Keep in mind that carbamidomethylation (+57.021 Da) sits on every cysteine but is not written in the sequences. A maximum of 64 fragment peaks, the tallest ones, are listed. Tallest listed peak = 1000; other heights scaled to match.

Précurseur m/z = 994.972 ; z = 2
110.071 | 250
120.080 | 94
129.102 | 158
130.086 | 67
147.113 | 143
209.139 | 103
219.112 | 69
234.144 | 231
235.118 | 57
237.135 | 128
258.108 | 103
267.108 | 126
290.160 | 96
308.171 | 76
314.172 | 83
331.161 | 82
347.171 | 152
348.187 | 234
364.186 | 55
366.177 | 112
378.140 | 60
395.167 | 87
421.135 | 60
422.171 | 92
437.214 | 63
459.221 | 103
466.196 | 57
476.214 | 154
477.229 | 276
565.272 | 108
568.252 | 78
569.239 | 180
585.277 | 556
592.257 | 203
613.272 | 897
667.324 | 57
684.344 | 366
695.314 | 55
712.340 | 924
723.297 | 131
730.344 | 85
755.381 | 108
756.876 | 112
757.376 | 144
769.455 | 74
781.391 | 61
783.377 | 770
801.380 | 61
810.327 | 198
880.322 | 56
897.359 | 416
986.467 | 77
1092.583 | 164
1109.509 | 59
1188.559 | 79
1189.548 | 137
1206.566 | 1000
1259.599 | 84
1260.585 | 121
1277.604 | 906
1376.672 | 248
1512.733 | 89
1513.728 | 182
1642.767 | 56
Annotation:
imm(H) 110.071
imm(F) 120.080
y(1)-H2O 129.102
y(1)-NH3 130.086
y(1) 147.113
int HV-CO 209.139
b(2) 219.112
y(2) 234.144
int HV 237.135
int QE 258.108
int EH 267.108
int HVA 308.171
y(3)-NH3 331.161
b(3) 347.171
y(3) 348.187
int EHV 366.177
int QEH 395.167
int SSMD 421.135
int EHVA 437.214
y(4)-H2O 459.221
b(4) 476.214
y(4) 477.229
a(5) 585.277
y(5) 592.257
b(5) 613.272
a(6) 684.344
b(6)-NH3 695.314
b(6) 712.340
y(6) 723.297
a(7) 755.381
b(7) 783.377
y(7) 810.327
y(8) 897.359
p-NH3++ 986.467
b(10) 1092.583
y(10) 1109.509
y(11)-H2O 1188.559
y(11)-NH3 1189.548
y(11) 1206.566
y(12)-H2O 1259.599
y(12)-NH3 1260.585
y(12) 1277.604
y(13) 1376.672
y(14) 1513.728
y(15) 1642.767
Best match: FAQEHVAPLVSSMDENSK (prob. 99%)
Elemental formula: C85H133N23O30S
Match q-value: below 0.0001
Taxon: Mus musculus
Order not shown by the fragments: F1-A2, L9-V10

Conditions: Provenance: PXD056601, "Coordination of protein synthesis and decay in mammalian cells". Sample: Mus musculus. The protein sample was treated with trypsin for digestion. Spectra were acquired by HCD fragmentation; the instrument was Orbitrap Exploris 480.